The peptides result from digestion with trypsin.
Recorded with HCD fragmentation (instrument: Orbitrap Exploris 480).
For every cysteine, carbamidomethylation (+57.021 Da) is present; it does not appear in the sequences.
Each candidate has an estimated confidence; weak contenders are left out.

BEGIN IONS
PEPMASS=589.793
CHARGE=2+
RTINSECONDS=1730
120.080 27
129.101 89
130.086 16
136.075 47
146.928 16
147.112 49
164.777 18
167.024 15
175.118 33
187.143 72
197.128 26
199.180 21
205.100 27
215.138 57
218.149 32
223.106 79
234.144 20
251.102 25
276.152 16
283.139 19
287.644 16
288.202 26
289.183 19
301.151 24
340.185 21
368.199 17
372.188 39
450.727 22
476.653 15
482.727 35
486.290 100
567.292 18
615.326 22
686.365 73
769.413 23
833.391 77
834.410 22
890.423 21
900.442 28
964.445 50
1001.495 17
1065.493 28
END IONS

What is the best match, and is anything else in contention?
ITMM[+15.9949]AEPLEK, almost certain, 98%

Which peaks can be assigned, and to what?
ion	m/z
y4	486.290
y1-18	129.101
y6	686.365
a2	187.143
b2	215.138
y8	964.445
y1	147.112
y8^2	482.727
y8-64	900.442
y9	1065.493
b2-18	197.128
y5	615.326
y8-64^2	450.727
int(EPL)	340.185
y9-64	1001.495
y2	276.152
y1-17	130.086

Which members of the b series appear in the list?
b2.

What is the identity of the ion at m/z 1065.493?
For m/z 1065.493, the assignment is y9: the last 9 residues (TMMAEPLEK), charge 1+.